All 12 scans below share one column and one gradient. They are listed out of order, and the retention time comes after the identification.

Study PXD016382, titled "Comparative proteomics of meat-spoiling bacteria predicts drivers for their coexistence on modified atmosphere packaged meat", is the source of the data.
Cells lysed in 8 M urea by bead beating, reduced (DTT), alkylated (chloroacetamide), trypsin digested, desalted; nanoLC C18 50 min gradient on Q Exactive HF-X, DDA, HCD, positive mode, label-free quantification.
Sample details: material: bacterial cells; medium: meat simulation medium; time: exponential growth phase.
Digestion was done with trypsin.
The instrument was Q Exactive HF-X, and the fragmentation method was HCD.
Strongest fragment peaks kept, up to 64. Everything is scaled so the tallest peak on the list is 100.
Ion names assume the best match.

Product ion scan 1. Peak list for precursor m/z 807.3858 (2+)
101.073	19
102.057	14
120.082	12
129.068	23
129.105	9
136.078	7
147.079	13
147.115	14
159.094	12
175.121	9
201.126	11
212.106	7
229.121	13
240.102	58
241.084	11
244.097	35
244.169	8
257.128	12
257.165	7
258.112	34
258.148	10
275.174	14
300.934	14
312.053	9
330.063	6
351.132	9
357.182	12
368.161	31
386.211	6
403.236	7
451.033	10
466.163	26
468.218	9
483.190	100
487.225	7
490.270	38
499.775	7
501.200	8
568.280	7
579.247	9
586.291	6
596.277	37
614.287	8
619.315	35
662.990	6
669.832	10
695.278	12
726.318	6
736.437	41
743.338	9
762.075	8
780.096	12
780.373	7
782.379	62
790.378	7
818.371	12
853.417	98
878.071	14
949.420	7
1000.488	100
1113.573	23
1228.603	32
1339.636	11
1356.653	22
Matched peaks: 147.115 y1+ +K, 275.174 y2+ +Q, 403.236 y3+ +Q, 490.270 y4+ +S, 619.315 y5+ +E, 782.379 y6+ +Y, 853.417 y7+ +A, 1000.488 y8+ +F, 1113.573 y9+ +L, 1228.603 y10+ +D, 1356.653 y11+ +Q, 258.112 b2+ +EQ, 501.200 b4+ +QD, 614.287 b5+ +L, 129.105 y1-H2O+, 257.165 y2-H2O+, 258.148 y2-NH3+, 386.211 y3-NH3+, 1339.636 y11-NH3+, 669.832 y11-H2O++, 240.102 b2-H2O+, 241.084 b2-NH3+, 368.161 b3-H2O+, 483.190 b4-H2O+, 596.277 b5-H2O+, 102.057 a1+, 586.291 a5+, 201.126 internal-DL-CO, 229.121 internal-DL, 244.097 internal-QD, 257.128 internal-QQ, 357.182 internal-QDL, 101.073 immonium Q, 120.082 immonium F, 136.078 immonium Y
Candidate: EQQDLFAYESQQK [confident, 99%]
RT: 43.1 min

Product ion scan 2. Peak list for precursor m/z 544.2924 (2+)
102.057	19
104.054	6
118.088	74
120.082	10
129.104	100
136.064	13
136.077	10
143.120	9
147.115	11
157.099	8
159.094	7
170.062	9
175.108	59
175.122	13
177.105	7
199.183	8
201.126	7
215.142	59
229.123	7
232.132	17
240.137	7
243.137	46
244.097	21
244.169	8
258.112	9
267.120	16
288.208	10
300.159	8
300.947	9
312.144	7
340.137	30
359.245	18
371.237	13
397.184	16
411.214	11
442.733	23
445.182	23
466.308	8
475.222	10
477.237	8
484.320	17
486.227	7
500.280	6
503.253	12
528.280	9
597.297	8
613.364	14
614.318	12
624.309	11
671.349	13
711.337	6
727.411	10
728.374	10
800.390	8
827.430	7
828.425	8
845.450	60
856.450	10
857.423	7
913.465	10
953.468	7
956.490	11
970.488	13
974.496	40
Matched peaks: 118.088 y1+ +V, 175.108 y2+ +G, 232.132 y3+ +G, 475.222 y5+ +NE, 845.450 y8+ +KLE, 974.496 y9+ +E, 243.137 b2+ +IE, 371.237 b3+ +K, 484.320 b4+ +L, 613.364 b5+ +E, 727.411 b6+ +N, 856.450 b7+ +E, 913.465 b8+ +G, 970.488 b9+ +G, 157.099 y2-H2O+, 827.430 y8-H2O+, 828.425 y8-NH3+, 956.490 y9-H2O+, 466.308 b4-H2O+, 953.468 b9-NH3+, 477.237 b9-NH3++, 215.142 a2+, 244.097 internal-EN, 486.227 internal-LENE, 500.280 internal-EKLE, 102.057 immonium E
Candidate: IEKLENEGGV [confident, 99%]
RT: 34.3 min

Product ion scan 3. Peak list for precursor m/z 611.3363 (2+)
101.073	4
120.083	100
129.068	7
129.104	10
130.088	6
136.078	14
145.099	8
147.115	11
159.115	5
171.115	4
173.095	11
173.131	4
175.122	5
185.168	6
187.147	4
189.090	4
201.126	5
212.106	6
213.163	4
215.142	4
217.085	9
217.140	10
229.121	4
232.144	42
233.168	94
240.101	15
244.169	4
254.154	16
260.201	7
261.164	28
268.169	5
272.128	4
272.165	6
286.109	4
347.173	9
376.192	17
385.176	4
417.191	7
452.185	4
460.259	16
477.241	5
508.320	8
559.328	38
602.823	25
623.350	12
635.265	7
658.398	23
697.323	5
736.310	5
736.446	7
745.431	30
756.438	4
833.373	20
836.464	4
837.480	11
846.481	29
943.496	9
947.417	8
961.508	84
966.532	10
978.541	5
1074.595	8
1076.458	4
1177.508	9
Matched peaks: 175.122 y1+ +R, 232.144 y2+ +G, 347.173 y3+ +D, 460.259 y4+ +I, 559.328 y5+ +V, 658.398 y6+ +V, 745.431 y7+ +S, 846.481 y8+ +T, 961.508 y9+ +D, 1074.595 y10+ +L, 261.164 b2+ +FL, 376.192 b3+ +D, 477.241 b4+ +T, 943.496 y9-H2O+, 233.168 a2+, 602.823 prec-NH3++, 185.168 internal-VI-CO, 189.090 internal-TS, 201.126 internal-LD-CO, 213.163 internal-VI, 217.085 internal-DT, 229.121 internal-LD, 120.083 immonium F
Candidate: FLDTSVVIDGR [confident, 99%]
Apparently also in the isolation window: QQETLDTFLK (2+, m/z 611.83): 147.115 y1+, 260.201 y2+, 508.320 y4+, 623.350 y5+, 837.480 y7+, 966.532 y8+
RT: 50.0 min

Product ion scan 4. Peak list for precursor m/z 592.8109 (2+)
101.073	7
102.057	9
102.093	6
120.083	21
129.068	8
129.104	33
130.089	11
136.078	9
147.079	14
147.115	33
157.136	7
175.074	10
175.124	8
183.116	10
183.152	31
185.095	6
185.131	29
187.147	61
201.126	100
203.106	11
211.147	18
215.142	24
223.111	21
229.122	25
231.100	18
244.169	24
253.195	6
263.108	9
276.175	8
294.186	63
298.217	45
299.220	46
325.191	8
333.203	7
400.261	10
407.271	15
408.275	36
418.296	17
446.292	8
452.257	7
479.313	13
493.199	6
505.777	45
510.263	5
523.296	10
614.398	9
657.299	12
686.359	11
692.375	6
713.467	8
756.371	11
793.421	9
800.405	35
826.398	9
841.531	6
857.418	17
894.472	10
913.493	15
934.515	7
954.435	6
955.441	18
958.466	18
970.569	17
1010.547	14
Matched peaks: 147.115 y1+ +K, 452.257 y4+ +GFT, 523.296 y5+ +A, 686.359 y6+ +Y, 800.405 y7+ +N, 913.493 y8+ +L, 1010.547 y9+ +P, 505.777 y9++, 175.074 b2+ +SS, 129.104 y1-H2O+, 130.089 y1-NH3+, 147.079 a2+, 325.191 internal-PLN, 120.083 immonium F, 136.078 immonium Y
Candidate: SSPLNYAGFTK [confident, 98%]
Apparently also in the isolation window: DLTTVM[+15.9949]SEFK (2+, m/z 593.80): 229.122 b2+, 294.186 y2+, 510.263 y4+, 657.299 y5+, 756.371 y6+, 857.418 y7+, 958.466 y8+
RT: 45.4 min

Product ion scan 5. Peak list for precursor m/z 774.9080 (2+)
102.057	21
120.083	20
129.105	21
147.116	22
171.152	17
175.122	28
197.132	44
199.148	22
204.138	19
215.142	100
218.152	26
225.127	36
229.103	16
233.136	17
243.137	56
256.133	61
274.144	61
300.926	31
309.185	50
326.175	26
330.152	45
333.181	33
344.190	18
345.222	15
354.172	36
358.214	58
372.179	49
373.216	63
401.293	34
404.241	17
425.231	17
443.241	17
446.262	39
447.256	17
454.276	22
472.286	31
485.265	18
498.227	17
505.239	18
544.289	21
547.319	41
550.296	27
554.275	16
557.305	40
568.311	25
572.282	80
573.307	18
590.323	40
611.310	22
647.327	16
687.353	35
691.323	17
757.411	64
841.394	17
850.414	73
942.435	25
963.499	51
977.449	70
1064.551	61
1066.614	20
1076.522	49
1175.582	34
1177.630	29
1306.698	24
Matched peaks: 147.116 y1+ +K, 358.214 y3+ +PN, 573.307 y5+ +NT, 687.353 y6+ +N, 850.414 y7+ +Y, 963.499 y8+ +L, 1064.551 y9+ +T, 1177.630 y10+ +L, 1306.698 y11+ +E, 243.137 b2+ +EI, 372.179 b3+ +E, 485.265 b4+ +L, 129.105 y1-H2O+, 225.127 b2-H2O+, 354.172 b3-H2O+, 568.311 b5-H2O+, 102.057 a1+, 215.142 a2+, 344.190 a3+
Candidate: EIELTLYNNTPNK [confident, 99%]
RT: 48.4 min

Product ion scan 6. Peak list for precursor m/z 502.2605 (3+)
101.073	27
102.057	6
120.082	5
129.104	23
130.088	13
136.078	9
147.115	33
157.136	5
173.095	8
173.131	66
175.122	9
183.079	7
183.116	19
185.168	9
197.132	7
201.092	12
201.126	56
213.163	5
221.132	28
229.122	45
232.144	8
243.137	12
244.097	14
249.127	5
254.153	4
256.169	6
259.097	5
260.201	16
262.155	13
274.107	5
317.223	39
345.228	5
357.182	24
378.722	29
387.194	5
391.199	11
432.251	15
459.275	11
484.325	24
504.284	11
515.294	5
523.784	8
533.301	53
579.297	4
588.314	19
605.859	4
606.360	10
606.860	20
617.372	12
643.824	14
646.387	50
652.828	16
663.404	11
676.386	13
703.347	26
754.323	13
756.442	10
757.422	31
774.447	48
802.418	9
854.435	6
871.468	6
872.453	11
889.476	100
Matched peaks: 175.122 y1+ +R, 262.155 y2+ +S, 391.199 y3+ +E, 504.284 y4+ +I, 617.372 y5+ +L, 523.784 y9++, 652.828 y11++ +EE, 201.126 b2+ +SL, 579.297 y10-H2O++, 643.824 y11-H2O++, 183.116 b2-H2O+, 173.131 a2+, 102.057 immonium E
Candidate: SLEEADDKLIESR [confident, 99%]
RT: 38.9 min

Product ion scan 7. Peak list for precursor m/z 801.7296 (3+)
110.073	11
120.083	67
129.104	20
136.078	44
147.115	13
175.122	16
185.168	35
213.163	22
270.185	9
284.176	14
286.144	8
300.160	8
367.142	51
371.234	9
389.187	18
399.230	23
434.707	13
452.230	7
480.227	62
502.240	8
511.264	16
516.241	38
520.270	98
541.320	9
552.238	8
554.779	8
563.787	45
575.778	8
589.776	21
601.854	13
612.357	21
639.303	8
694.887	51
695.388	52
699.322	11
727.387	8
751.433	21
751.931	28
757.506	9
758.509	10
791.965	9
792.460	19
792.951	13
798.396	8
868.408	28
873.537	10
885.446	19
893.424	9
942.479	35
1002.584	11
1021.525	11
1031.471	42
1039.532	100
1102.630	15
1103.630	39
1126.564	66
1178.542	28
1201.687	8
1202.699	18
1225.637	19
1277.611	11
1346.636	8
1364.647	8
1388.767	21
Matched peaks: 147.115 y1+ +K, 284.176 y2+ +H, 541.320 y5+ +GTV, 612.357 y6+ +A, 727.387 y7+ +D, 942.479 y10+ +GGT, 1039.532 y11+ +P, 520.270 y11++, 1126.564 y12+ +S, 563.787 y12++, 1225.637 y13+ +V, 367.142 b3+ +DNH, 480.227 b4+ +I, 868.408 b7+ +PYQ, 434.707 b7++, 1031.471 b8+ +Y, 516.241 b8++, 1178.542 b9+ +F, 589.776 b9++, 1277.611 b10+ +V, 1364.647 b11+ +S, 129.104 y1-H2O+, 1021.525 y11-H2O+, 511.264 y11-H2O++, 554.779 y12-H2O++, 1346.636 b11-H2O+, 452.230 a4+, 389.187 internal-PYQ, 699.322 internal-PYQYF, 798.396 internal-PYQYFV, 110.073 immonium H, 120.083 immonium F, 136.078 immonium Y
Candidate: DNHIPYQYFVSPGGTDAGTVHK [confident, 99%]
Apparently also in the isolation window: VLGEVTEDKLEIVR (2+, m/z 800.46): 175.122 y1+, 213.163 b2+, 270.185 b3+, 399.230 b4+, 757.506 y6+, 1102.630 y9+
RT: 46.5 min

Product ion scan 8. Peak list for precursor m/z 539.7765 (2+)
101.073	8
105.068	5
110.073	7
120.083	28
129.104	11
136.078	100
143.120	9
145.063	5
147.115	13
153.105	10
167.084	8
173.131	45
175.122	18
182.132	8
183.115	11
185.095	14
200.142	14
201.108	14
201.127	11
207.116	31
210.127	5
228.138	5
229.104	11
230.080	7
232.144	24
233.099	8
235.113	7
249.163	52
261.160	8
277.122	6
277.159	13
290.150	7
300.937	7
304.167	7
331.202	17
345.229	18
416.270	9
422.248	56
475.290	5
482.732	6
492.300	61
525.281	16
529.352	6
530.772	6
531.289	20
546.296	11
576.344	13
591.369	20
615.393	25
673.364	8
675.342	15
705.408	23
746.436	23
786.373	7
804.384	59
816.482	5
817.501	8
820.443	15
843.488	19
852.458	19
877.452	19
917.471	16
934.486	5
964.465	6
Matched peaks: 175.122 y1+ +R, 232.144 y2+ +G, 345.229 y3+ +L, 492.300 y4+ +F, 591.369 y5+ +V, 705.408 y6+ +N, 820.443 y7+ +D, 934.486 y8+ +N, 145.063 b2+ +GS, 530.772 prec-H2O++, 120.083 immonium F
Candidate: GSNDNVFLGR [confident, 99%]
Apparently also in the isolation window: YLEELEER (2+, m/z 540.77): 277.159 b2+, 304.167 y2+, 546.296 y4+, 675.342 y5+, 804.384 y6+, 917.471 y7+
RT: 40.7 min

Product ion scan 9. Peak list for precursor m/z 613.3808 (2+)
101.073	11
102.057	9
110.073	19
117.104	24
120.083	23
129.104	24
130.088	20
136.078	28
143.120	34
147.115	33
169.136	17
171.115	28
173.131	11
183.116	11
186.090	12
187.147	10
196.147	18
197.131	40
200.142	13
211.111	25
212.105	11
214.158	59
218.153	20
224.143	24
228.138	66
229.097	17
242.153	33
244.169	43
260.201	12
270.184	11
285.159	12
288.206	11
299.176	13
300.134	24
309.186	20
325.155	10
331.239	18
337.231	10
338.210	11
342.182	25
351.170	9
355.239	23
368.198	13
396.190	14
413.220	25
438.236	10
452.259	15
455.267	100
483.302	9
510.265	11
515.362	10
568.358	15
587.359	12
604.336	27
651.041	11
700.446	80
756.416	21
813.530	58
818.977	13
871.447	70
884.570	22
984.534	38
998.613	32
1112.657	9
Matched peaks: 147.115 y1+ +K, 218.153 y2+ +A, 331.239 y3+ +L, 515.362 y5+ +AL, 700.446 y7+ +GQ, 813.530 y8+ +L, 884.570 y9+ +A, 998.613 y10+ +N, 1112.657 y11+ +N, 228.138 b2+ +IN, 342.182 b3+ +N, 413.220 b4+ +A, 129.104 y1-H2O+, 130.088 y1-NH3+, 211.111 b2-NH3+, 325.155 b3-NH3+, 396.190 b4-NH3+, 200.142 a2+, 242.153 internal-ALG, 299.176 internal-NAL, 300.134 internal-NNA, 101.073 immonium Q
Candidate: INNALGQALLAK [fairly confident, 90%]
RT: 49.0 min

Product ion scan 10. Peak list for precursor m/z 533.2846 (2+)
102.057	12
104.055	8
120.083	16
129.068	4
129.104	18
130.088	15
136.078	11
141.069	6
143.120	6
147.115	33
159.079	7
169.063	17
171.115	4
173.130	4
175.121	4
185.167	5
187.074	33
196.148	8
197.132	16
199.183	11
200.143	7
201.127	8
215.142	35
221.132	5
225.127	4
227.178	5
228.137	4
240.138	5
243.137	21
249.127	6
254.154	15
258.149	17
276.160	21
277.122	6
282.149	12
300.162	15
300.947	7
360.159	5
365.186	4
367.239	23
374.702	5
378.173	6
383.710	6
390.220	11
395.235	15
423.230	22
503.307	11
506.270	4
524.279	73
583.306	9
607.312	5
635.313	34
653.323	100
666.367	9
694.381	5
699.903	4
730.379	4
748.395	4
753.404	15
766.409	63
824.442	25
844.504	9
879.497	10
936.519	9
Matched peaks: 147.115 y1+ +K, 276.160 y2+ +E, 423.230 y3+ +F, 524.279 y4+ +T, 653.323 y5+ +E, 766.409 y6+ +L, 383.710 y6++, 879.497 y7+ +L, 936.519 y8+ +G, 187.074 b2+ +EG, 300.162 b3+ +L, 129.104 y1-H2O+, 130.088 y1-NH3+, 258.149 y2-H2O+, 506.270 y4-H2O+, 635.313 y5-H2O+, 748.395 y6-H2O+, 374.702 y6-H2O++, 169.063 b2-H2O+, 282.149 b3-H2O+, 395.235 b4-H2O+, 102.057 a1+, 159.079 a2+, 143.120 internal-GL-CO, 171.115 internal-GL, 199.183 internal-LL-CO, 221.132 internal-TF-CO, 227.178 internal-LL, 249.127 internal-TF, 277.122 internal-FE, 360.159 internal-ETF-H2O, 378.173 internal-ETF, 120.083 immonium F
Candidate: EGLLETFEK [confident, 99%]
Apparently also in the isolation window: EIASYLGWK (2+, m/z 533.79): 243.137 b2+, 390.220 y3+, 503.307 y4+, 666.367 y5+, 753.404 y6+, 824.442 y7+
RT: 51.4 min

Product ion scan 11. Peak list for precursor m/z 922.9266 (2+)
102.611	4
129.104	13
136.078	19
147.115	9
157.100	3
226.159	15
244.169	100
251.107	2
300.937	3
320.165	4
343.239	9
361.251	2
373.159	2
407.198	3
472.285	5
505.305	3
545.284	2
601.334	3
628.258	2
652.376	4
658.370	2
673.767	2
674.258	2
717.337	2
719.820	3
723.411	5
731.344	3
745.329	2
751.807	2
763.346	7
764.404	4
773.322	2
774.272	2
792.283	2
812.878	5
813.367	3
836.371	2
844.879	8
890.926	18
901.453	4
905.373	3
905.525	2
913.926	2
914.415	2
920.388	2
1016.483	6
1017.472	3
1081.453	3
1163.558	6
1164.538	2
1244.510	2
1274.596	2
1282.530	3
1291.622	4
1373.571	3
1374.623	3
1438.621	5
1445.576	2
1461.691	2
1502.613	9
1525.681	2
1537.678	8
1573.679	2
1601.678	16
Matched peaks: 147.115 y1+ +K, 244.169 y2+ +P, 343.239 y3+ +V, 472.285 y4+ +E, 601.334 y5+ +E, 901.453 y7+ +HY, 1016.483 y8+ +D, 1163.558 y9+ +F, 1291.622 y10+ +Q, 719.820 y11++ +M[+15.9949], 1525.681 y12+ +S, 763.346 y12++, 844.879 y13++ +Y, 157.100 b2+ +GV, 320.165 b3+ +Y, 407.198 b4+ +S, 1081.453 b9+, 1244.510 b10+ +Y, 1373.571 b11+ +E, 1502.613 b12+ +E, 751.807 b12++, 1601.678 b13+ +V, 226.159 y2-H2O+, 1274.596 y10-NH3+, 1461.691 y12-CH4SO+, 731.344 y12-CH4SO++, 812.878 y13-CH4SO++, 836.371 y13-NH3++, 1438.621 b12-CH4SO+, 1537.678 b13-CH4SO+, 129.104 a2+, 1573.679 a13+, 890.926 prec-CH4SO++, 913.926 prec-H2O++, 914.415 prec-NH3++, 251.107 internal-YS, 136.078 immonium Y
Candidate: GVYSM[+15.9949]QFDHYEEVPK [confident, 99%]
RT: 41.0 min

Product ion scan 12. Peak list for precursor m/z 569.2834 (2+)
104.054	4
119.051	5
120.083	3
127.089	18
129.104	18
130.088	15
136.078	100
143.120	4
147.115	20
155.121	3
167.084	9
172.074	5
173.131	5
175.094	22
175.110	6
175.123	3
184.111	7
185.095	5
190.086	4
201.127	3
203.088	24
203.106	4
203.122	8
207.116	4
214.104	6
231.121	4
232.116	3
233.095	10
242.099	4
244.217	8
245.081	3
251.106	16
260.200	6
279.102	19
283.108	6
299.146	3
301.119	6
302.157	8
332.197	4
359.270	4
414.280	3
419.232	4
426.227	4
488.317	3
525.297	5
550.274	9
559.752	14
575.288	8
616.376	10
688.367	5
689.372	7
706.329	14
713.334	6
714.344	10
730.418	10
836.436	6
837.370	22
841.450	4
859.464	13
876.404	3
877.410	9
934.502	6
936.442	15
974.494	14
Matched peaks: 147.115 y1+ +K, 260.200 y2+ +L, 359.270 y3+ +V, 488.317 y4+ +E, 616.376 y6+ +GA, 730.418 y7+ +N, 859.464 y8+ +E, 974.494 y9+ +D, 279.102 b2+ +YD, 129.104 y1-H2O+, 130.088 y1-NH3+, 841.450 y8-H2O+, 251.106 a2+, 283.108 internal-ENG-H2O, 301.119 internal-ENG, 136.078 immonium Y
Candidate: YDENGAEVLK [confident, 99%]
Apparently also in the isolation window: AMVMMNEQGK (2+, m/z 569.77): 203.088 b2+, 302.157 b3+, 332.197 y3+, 575.288 y5+, 706.329 y6+, 837.370 y7+, 936.442 y8+
RT: 35.0 min